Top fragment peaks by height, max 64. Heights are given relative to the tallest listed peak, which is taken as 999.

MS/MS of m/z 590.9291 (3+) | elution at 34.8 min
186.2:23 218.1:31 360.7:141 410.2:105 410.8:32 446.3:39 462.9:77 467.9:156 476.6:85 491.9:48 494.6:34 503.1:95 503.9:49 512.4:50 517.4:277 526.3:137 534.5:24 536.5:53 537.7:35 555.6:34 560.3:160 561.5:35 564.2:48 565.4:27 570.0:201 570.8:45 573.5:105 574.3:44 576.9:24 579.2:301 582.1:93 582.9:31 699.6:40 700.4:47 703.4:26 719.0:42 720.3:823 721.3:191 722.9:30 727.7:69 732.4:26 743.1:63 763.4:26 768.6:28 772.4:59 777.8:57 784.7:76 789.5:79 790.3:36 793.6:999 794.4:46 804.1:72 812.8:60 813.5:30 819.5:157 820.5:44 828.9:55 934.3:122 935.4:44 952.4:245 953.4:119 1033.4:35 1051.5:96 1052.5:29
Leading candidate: (cam)-GATSHYDYVC(cam)NEVAK (80%)
Measured neutral mass: 1769.765 Da
Marked peaks:
mz,ion
218.1,y2+
446.3,y4+
560.3,y5+
720.3,y6+
360.7,y6++
819.5,y7+
410.2,y7++
491.9,y8++
699.6,y11++
793.6,y13++
828.9,y14++
186.2,b2+
789.5,b7+
952.4,b8+
476.6,b8++
1051.5,b9+
526.3,b9++
812.8,b14++
934.3,b8-H2O+
467.9,b8-H2O++
517.4,b9-H2O++
721.3,y6+ 13C
790.3,b7+ 13C
820.5,y7+ 13C
935.4,b8-H2O+ 13C
953.4,b8+ 13C
1052.5,b9+ 13C

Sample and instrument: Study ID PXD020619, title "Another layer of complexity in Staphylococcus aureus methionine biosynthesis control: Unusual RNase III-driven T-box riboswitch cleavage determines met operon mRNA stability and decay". The sample comes from Staphylococcus aureus subsp. aureus str. Newman. Recorded for this sample: strain: Newman; material: cells; medium: chemically defined medium without methionine; treatment: methionine addition after methionine deprivation; dose: 10 mM methionine; time: 240 min after methionine addition; method: Orbitrap Elite, label-free. The digest was prepared with trypsin. Precursor fragmentation: CID. Fragment masses are of low resolution, good to about 0.5 m/z.